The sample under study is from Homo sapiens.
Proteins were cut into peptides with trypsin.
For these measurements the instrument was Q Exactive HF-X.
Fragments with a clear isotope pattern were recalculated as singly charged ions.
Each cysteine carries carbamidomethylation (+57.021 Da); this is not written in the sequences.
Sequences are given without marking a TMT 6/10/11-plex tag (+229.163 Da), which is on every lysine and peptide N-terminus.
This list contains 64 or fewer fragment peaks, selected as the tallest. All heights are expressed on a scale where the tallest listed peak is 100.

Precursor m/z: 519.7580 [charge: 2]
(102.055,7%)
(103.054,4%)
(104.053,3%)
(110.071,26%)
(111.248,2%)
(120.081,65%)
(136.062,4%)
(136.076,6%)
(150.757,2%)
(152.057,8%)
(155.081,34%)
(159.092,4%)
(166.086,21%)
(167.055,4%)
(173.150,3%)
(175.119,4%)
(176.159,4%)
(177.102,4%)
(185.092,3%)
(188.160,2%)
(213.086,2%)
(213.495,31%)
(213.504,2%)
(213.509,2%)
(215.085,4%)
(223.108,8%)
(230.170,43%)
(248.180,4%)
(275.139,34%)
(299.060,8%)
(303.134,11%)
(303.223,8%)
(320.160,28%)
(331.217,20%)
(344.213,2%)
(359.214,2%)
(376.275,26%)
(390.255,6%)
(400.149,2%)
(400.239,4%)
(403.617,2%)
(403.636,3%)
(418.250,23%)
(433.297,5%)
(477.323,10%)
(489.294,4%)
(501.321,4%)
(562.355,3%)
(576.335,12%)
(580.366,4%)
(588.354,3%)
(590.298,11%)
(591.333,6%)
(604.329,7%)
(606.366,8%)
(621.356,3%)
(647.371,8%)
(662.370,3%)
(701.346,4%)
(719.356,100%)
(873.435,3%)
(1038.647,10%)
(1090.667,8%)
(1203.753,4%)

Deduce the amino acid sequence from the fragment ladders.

The precursor m/z of 519.7580 at charge 2+ translates to a neutral mass of 1037.501 Da.

y ladder, read from the C-terminal end, beginning with water plus a proton (19.018):
y1 166.086: +147.068 = F
y2 223.108: +57.022 = G
y3 320.160: +97.052 = P
Spacing between the final y ion and MH+: 718.35 = residues not identified by this step

The b-ion series, read from the N-terminus, with a start of 1.007 (one proton):
b1 331.217: +330.210 = T with the terminal +229.16
b2 418.250: +87.033 = S
b3 604.329: +186.079 = W
b4 719.356: +115.027 = D
b6 873.435: +154.079 = possibly G + P (order not shown)
End of the b ladder to MH+ - H2O: 147.06 = F

The sequence assigned to this spectrum is TSWDPGF, and its computed mass is 1037.502 Da.

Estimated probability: 0.98
Marked peaks:
mz,ion
719.356,b(4)
120.081,F immonium
230.170,intact tag
155.081,int PG
320.160,y(3)
418.250,b(2)
166.086,y(1)
331.217,b(1)
576.335,a(3)
223.108,y(2)
303.223,a(1)
604.329,b(3)
390.255,a(2)
400.239,b(2)-H2O
159.092,W immonium
701.346,b(4)-H2O
185.092,int DP-CO
873.435,b(6)
213.086,int DP